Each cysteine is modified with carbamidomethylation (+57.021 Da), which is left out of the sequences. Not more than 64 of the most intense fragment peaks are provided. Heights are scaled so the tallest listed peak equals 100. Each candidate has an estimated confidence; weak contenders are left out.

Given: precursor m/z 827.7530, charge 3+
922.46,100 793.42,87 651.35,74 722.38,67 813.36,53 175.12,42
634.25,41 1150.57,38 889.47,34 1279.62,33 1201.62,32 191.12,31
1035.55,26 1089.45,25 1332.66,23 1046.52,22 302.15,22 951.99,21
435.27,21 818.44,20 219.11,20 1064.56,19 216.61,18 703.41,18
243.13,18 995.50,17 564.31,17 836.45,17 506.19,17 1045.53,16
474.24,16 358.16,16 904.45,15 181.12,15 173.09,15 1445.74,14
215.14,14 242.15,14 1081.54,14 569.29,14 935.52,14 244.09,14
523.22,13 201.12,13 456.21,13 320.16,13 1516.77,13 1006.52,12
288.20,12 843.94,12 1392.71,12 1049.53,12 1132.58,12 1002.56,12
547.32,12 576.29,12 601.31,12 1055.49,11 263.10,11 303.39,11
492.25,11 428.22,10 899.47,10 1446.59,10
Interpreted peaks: {"175.12": "y1", "576.29": "y6", "836.45": "y8", "935.52": "y9", "1064.56": "y10", "1201.62": "y11", "601.31": "y11^2", "1332.66": "y12", "1445.74": "y13", "1516.77": "y14", "843.94": "y16^2", "951.99": "y18^2", "995.50": "y19^2", "1081.54": "y21^2", "219.11": "b2", "320.16": "b3", "492.25": "b5", "899.47": "y17-H2O^2", "302.15": "b3-H2O", "474.24": "b5-H2O", "191.12": "a2", "242.15": "int(GLA)"}
Putative IDs: {"AFTATSSQ(+0.98)GLALMHEVLFAAAGMR": 0.95}
Theoretical neutral mass: 2480.2192 Da
Precursor error: +7.2 ppm
Residues the ladder does not order: A1-F2, A4-T5, S7-Q8, G9-L10, L17-F18, A19-M23

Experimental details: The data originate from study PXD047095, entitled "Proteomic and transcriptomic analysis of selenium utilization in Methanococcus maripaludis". Organism: Methanococcus maripaludis. Sample details: strain: JJ (DSM 2067); genome: CP026606; material: cells; medium: McSe medium. Proteins were subjected to digestion with trypsin. Peptides were fragmented with HCD and the spectra were recorded on Q Exactive.